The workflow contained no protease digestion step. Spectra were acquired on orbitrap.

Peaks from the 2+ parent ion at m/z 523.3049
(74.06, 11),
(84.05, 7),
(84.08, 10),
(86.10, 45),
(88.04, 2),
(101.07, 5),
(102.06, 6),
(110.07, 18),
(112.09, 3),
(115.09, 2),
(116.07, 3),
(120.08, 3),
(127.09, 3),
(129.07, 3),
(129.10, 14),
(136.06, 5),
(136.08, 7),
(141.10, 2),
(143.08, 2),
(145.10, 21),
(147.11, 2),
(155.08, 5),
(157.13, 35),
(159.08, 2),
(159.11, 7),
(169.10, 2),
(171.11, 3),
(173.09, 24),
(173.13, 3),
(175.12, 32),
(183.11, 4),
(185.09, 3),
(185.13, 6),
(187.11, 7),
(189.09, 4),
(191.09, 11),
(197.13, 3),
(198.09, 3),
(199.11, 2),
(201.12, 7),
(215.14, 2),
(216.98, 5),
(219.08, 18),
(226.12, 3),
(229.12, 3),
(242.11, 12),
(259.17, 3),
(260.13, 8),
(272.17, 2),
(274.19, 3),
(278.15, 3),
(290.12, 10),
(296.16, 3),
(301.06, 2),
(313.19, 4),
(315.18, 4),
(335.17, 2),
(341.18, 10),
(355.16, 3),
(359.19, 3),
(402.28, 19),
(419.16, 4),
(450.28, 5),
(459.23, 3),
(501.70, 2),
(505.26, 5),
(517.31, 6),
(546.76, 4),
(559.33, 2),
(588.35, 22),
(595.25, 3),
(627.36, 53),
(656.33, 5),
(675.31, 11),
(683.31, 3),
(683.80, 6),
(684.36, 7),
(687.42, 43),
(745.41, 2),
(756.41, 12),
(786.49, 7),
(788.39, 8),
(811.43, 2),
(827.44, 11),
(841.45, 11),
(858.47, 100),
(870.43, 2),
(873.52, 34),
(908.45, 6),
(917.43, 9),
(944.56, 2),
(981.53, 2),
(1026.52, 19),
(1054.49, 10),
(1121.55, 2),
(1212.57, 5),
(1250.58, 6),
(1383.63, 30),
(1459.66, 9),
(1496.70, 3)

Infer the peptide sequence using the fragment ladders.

Precursor m/z = 523.3049, charge = 2+, neutral mass = 1044.595 Da.

From a start of water plus a proton (19.018), the y ions read from the C-terminal end:
y1 147.11: +128.09 = K
y3 402.28: +255.17 = maybe R + V; order not shown
y4 517.31: +115.03 = D
y5 588.35: +71.04 = A
y6 687.42: +99.07 = V
y7 786.49: +99.07 = V
y8 873.52: +87.03 = S
y9 944.56: +71.04 = A
MH+ minus the last y ion: 101.04 = T

Beginning at a proton (1.007), read the b ions from the N-terminus:
b2 173.09: +172.08 = maybe A + T; order not shown
b3 260.13: +87.04 = S
b4 359.19: +99.06 = V

The steps fix TASVVAD(255.17 Da)K, where a mass stands for residues that they leave open.

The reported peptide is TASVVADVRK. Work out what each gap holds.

VR weighs 255.170, for the gap of 255.17.
The whole peptide comes to 1044.593 Da, against 1044.595 measured.

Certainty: 0.99
Annotated peaks:
- 147.11: y1
- 402.28: y3
- 517.31: y4
- 588.35: y5
- 687.42: y6
- 786.49: y7
- 873.52: y8
- 944.56: y9
- 173.09: b2
- 260.13: b3
- 359.19: b4
- 129.10: y1-18
- 155.08: b2-18
- 242.11: b3-18
- 341.18: b4-18
- 74.06: a1
- 145.10: a2
- 84.08: imm. K-17
- 88.04: imm. D
- 112.09: imm. R-17